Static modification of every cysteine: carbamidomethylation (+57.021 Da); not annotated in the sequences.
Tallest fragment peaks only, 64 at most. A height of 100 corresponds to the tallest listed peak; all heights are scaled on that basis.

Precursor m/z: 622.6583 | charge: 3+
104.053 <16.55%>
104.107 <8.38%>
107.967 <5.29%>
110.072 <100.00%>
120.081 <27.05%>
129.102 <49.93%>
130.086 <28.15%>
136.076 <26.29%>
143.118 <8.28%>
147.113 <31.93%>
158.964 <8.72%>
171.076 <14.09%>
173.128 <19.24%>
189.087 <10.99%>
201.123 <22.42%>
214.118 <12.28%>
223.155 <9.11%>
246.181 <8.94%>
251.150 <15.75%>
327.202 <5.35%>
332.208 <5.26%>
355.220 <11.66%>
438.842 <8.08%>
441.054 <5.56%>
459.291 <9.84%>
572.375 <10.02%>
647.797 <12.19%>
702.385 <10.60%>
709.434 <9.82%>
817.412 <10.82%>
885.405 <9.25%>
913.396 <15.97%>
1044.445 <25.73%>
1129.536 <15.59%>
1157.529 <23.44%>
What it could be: {"TDYDRYVMIHLVNVK": "very high, 99%"}
Modified residues: none; Molecular formula: C84H132N22O24S; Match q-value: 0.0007; Source protein: RCG31930 (Mup4, A0A8I6A4R9); Precursor neutral mass: 1864.953 Da; Order not shown by the fragments: T1-V7, V12-N13
Annotated peaks:
immonium M: 104.053
immonium H: 110.072
y1-18: 129.102
y1-17: 130.086
immonium Y: 136.076
y1: 147.113
a2: 189.087
int. VN: 214.118
int. IH-28: 223.155
y2: 246.181
int. IH: 251.150
int. LVN: 327.202
y6^2: 355.220
y4: 459.291
y5: 572.375
b10^2: 647.797
y6: 709.434
a7: 885.405
b7: 913.396
b8: 1044.445
a9: 1129.536
b9: 1157.529

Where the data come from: Sample source (organism): Rattus norvegicus. Sample conditions: method: nanoLC-MS/MS, data-dependent acquisition, label-free. enzyme=trypsin.